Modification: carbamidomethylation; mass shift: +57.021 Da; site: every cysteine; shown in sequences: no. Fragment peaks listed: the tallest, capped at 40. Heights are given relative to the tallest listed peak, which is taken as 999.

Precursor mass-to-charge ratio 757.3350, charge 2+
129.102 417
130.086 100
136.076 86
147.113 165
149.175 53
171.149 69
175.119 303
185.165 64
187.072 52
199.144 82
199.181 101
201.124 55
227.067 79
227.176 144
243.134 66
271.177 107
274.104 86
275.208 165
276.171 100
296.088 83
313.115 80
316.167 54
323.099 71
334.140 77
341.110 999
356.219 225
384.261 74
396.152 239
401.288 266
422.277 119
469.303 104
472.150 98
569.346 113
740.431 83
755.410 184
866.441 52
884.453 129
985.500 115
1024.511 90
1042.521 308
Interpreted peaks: 147.113 (y1 +K); 275.208 (y2 +K); 422.277 (y3 +F); 569.346 (y4 +F); 755.410 (y6 +GE); 884.453 (y7 +E); 985.500 (y8 +T); 1042.521 (y9 +G); 227.067 (b2 +[Gln->pyro-Glu]-QD); 341.110 (b3 +N); 472.150 (b4 +M); 129.102 (y1-18); 130.086 (y1-17); 866.441 (y7-18); 1024.511 (y9-18); 323.099 (b3-18); 313.115 (a3); 187.072 (int EG); 276.171 (int FK); 334.140 (int GEF)
Best candidate: [Gln->pyro-Glu]-QDNMGTEGEFFKK
Assignment confidence: 0.99
Chemical formula: C66H96N16O23S
Calculated monoisotopic mass: 1512.6555 Da
Precursor error: -0.0 ppm
Matched intensity: 60%
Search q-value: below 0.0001
Source protein: ATP-dependent Clp protease ATP-binding subunit ClpX (clpX, Q8RHJ9)
Location: 286-298
Species: Fusobacterium nucleatum
Neutral mass: 1512.655 Da

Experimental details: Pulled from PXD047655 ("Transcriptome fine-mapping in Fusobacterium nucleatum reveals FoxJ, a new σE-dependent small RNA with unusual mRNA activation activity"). The sample under study is from Fusobacterium nucleatum subsp. nucleatum ATCC 23726. Experimental condition: strain: ATCC 23726; material: cells; genome: NZ_CP028109.1. Peptides were generated by digestion with trypsin. MS/MS on Orbitrap Fusion, fragmentation by HCD.